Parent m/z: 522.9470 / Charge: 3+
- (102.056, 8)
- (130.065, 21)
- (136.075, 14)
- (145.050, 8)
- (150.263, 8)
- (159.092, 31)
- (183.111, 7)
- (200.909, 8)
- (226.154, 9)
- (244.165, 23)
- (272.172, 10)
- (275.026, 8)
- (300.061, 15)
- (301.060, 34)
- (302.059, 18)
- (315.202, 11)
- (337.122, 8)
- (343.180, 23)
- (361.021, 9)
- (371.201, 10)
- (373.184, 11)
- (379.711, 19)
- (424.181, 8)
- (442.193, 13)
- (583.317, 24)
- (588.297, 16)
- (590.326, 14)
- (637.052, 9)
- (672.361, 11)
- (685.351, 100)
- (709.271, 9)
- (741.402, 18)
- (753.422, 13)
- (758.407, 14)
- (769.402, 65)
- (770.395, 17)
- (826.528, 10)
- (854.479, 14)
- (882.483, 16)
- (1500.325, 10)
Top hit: TDRPLWLPGSEAPK
Match confidence: 99%
Modifications: none; Elemental formula: C71H111N19O21; Calculated mass: 1565.8202 Da; Mass error: -0.7 ppm; Share of listed intensity explained: 53%; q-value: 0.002; Precursor neutral mass: 1565.819 Da; Order not fixed by the main ion series: T1-R3, P4-L5, G9-E11, P13-K14
Peak identities: y(2) = 244.165 | y(3) = 315.202 | y(6) = 588.297 | y(7) = 685.351 | y(7) 2+ = 343.180 | b(3) = 373.184 | b(5) = 583.317 | b(6) = 769.402 | b(7) = 882.483 | y(2)-H2O = 226.154 | a(6) = 741.402 | internal PGSEA = 442.193 | E immonium = 102.056 | W immonium = 159.092

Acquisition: Species listed for the study: Physcomitrium patens and Arabidopsis thaliana. Protease: trypsin. Mass spectrometer: Q Exactive.